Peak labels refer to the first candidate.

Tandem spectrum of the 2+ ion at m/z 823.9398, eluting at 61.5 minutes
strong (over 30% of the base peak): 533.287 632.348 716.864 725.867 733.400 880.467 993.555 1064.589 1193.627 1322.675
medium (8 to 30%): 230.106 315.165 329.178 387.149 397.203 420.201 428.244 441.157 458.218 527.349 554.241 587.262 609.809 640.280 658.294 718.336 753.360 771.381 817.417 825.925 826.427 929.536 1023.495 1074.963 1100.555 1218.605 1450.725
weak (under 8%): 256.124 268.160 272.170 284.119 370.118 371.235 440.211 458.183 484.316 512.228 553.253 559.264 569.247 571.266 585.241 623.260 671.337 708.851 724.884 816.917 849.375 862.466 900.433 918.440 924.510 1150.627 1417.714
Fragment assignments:
527.349 → y5
929.536 → y9
284.119 → b3 +PGE
397.203 → b4 +I
718.336 → b7 +TGY
849.375 → b8 +M
256.124 → a3
Best hit: PGEITGYMATVPGLLK, 35%; else something else, 65%

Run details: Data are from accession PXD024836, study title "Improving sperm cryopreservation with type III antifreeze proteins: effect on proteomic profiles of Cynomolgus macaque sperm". Sample conditions: organism: Macaca fascicularis; material: sperm. Protease: trypsin. The spectra were recorded on timsTOF Pro.